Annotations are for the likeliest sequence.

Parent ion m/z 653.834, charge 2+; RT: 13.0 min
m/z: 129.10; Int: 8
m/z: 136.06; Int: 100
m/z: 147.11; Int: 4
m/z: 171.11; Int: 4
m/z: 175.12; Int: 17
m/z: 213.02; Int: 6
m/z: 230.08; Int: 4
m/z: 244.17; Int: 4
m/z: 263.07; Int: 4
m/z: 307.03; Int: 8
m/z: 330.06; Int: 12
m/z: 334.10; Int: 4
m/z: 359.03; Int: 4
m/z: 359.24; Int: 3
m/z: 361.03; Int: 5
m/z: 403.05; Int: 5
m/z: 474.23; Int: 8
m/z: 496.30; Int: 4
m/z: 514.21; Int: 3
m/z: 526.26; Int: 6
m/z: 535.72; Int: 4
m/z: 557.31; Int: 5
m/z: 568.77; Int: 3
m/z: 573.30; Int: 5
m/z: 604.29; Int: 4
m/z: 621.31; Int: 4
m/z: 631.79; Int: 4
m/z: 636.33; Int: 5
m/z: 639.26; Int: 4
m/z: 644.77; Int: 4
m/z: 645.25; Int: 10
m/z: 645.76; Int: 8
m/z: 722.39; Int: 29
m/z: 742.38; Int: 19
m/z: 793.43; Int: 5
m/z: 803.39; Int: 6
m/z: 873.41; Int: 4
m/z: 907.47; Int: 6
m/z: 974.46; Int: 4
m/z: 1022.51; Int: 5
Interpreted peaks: [(175.12, "y1+"), (359.24, "y3+"), (496.30, "y4+"), (722.39, "y6+"), (793.43, "y7+"), (907.47, "y8+"), (1022.51, "y9+"), (568.77, "y10++"), (604.29, "y11++"), (171.11, "b2+")]
Possible identities:
#1 VANDNAPEHALR (very likely, 90%)
Modifications: none
Matched intensity: 23%
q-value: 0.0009
From protein: Ragulator complex protein LAMTOR3 (LAMTOR3, Q9UHA4)
Residues: 35-46
Species: Homo sapiens
Observed mass: 1305.653 Da

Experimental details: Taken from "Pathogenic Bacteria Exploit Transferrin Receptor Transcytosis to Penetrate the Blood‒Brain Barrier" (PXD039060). Derived from Homo sapiens. The peptides result from digestion with trypsin. Mass spectrometer: Q Exactive HF. Fragmentation method: HCD.